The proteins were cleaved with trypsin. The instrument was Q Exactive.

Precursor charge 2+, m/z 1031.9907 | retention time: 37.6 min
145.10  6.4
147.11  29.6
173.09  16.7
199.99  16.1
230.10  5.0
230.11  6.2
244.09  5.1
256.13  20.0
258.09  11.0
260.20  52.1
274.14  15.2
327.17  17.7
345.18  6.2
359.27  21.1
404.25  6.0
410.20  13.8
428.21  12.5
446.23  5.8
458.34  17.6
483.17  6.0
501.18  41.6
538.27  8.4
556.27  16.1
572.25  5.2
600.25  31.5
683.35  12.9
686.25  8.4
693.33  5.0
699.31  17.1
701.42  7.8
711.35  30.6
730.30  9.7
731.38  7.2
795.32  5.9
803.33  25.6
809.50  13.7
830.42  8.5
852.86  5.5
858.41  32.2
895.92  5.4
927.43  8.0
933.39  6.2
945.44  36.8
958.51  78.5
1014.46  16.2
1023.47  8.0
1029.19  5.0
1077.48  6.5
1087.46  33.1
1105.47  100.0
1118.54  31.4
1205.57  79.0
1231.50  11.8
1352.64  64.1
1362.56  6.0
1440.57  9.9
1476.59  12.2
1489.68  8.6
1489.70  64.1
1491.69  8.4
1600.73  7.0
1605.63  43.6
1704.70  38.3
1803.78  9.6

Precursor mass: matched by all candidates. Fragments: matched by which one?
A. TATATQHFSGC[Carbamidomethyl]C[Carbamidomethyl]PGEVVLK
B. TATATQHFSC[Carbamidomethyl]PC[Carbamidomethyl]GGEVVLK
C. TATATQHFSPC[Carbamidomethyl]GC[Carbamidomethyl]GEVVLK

B

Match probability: 99%
Peak labels:
147.11 → y1 +K
260.20 → y2 +L
359.27 → y3 +V
458.34 → y4 +V
701.42 → y7 +GGE
958.51 → y9 +PC[Carbamidomethyl]
1118.54 → y10 +C[Carbamidomethyl]
1205.57 → y11 +S
1352.64 → y12 +F
1489.70 → y13 +H
173.09 → b2 +TA
274.14 → b3 +T
345.18 → b4 +A
446.23 → b5 +T
711.35 → b7 +QH
858.41 → b8 +F
945.44 → b9 +S
1105.47 → b10 +C[Carbamidomethyl]
1362.56 → b12 +PC[Carbamidomethyl]
1476.59 → b14 +GG
1605.63 → b15 +E
803.33 → b15 2+
1704.70 → b16 +V
852.86 → b16 2+
1803.78 → b17 +V
1600.73 → y14-NH3
256.13 → b3-H2O
327.17 → b4-H2O
428.21 → b5-H2O
556.27 → b6-H2O
693.33 → b7-H2O
927.43 → b9-H2O
1087.46 → b10-H2O
730.30 → b14-NH3 2+
145.10 → a2
683.35 → a7
830.42 → a8
1077.48 → a10
1023.47 → p-NH3 2+
230.10 → C[Carbamidomethyl]P-CO internal
230.11 → TQ internal
244.09 → GGE internal
258.09 → C[Carbamidomethyl]P internal
501.18 → PC[Carbamidomethyl]GGE internal
600.25 → PC[Carbamidomethyl]GGEV internal